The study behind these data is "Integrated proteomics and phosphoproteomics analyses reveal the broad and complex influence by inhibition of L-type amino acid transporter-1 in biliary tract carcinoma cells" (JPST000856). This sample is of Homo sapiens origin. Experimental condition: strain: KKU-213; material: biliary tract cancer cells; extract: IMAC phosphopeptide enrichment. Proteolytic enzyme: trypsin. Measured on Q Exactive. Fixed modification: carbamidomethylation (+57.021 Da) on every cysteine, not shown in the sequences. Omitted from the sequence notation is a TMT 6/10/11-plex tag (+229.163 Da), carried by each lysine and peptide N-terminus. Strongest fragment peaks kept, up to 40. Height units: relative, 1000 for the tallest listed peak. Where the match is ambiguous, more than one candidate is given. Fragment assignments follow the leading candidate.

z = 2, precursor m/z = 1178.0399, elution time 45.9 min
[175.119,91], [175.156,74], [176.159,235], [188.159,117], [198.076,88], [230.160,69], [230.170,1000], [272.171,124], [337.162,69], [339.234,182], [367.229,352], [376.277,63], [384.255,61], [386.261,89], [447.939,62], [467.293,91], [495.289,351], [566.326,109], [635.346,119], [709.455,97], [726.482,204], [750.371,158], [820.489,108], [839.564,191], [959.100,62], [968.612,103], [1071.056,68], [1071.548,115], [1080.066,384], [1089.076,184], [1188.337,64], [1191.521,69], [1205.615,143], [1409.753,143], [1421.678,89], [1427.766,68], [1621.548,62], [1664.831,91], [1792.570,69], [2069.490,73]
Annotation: 230.170: intact tag | 367.229: b1 | 495.289: b2 | 726.482: y4 | 839.564: y5 | 339.234: a1 | 750.371: b5-98 | 1409.753: y10-98 | 272.171: y2 | 635.346: b4-98 | 566.326: b3 | 968.612: y6 | 709.455: y4-17 | 175.119: y1 | 467.293: a2
Proposed peptide: HQAS[+79.9663]DS[+79.9663]ENEELPKPR
Match probability: 0.99
Mods: phosphorylation on S4 and phosphorylation on S6
Chemical formula: C87[13C]8H155N25[15N]2O38P2
Monoisotopic mass: 2354.0711 Da
Precursor mass error: -2.5 ppm
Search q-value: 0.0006
Protein: Protein IWS1 homolog (IWS1, Q96ST2)
Species: Homo sapiens
Residues whose order the peaks leave open: S4-E9, P12-K13